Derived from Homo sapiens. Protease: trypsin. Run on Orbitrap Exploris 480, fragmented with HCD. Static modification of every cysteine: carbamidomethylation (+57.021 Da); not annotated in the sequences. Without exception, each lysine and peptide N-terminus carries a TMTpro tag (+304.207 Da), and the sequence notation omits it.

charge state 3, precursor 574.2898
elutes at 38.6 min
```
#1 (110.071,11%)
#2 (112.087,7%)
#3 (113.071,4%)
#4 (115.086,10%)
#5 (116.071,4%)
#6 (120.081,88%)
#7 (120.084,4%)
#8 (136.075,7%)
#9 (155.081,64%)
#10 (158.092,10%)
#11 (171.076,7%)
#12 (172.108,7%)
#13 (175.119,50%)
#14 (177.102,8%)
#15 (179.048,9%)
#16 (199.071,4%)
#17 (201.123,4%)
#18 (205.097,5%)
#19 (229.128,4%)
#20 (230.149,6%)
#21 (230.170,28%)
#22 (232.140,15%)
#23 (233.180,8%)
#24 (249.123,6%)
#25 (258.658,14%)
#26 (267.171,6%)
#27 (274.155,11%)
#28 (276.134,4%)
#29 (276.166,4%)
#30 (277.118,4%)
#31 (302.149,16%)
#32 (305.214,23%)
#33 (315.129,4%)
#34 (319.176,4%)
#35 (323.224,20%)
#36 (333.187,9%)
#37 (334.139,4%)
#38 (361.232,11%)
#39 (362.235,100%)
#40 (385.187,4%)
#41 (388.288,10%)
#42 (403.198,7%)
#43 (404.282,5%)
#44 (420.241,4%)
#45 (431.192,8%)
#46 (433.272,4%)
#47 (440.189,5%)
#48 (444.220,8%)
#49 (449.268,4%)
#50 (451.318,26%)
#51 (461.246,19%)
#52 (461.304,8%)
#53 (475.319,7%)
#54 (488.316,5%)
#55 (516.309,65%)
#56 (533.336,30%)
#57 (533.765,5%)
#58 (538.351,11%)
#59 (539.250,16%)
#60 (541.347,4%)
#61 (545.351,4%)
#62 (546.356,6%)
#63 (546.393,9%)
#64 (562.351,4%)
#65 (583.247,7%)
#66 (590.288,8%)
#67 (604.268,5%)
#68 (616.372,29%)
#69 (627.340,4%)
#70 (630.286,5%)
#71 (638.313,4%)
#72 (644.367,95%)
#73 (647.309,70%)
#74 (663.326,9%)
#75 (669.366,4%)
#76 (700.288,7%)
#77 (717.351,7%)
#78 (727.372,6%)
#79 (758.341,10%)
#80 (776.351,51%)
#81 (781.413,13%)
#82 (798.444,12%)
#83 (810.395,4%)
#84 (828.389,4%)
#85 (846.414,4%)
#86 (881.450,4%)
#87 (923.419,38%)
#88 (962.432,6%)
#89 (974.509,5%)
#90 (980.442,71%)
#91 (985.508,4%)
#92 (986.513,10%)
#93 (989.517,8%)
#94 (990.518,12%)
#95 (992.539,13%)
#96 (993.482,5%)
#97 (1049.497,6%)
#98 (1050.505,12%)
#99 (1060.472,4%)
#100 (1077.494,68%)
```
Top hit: GPGQPGFEGEQGTR
Probability: 99%
Modifications: only the fixed ones
Chemical formula: C67[13C]7H114N20[15N]2O25
Monoisotopic mass: 1719.8501 Da
Precursor error: -1.5 ppm
Species: Homo sapiens
Stretches of unproven order: P2-G3
Annotated peaks:
112.087 immonium R-NH3
120.081 immonium F
155.081 PG internal
158.092 y1-NH3
175.119 y1
177.102 GF-CO internal
205.097 GF internal
249.123 FE-CO internal
276.166 y2
277.118 FE internal
302.149 PGF internal
305.214 tag ion
315.129 GEQ internal
333.187 y3
334.139 GFE internal
362.235 b1
431.192 PGFE internal
444.220 y4-NH3
461.246 y4
488.316 a3
516.309 b3
539.250 y10++
590.288 y5
616.372 a4
627.340 b4-NH3
630.286 y6-NH3
644.367 b4
647.309 y6
758.341 y7-H2O
776.351 y7
781.413 b6-NH3
798.444 b6
923.419 y8
962.432 y9-H2O
980.442 y9
1060.472 y10-NH3
1077.494 y10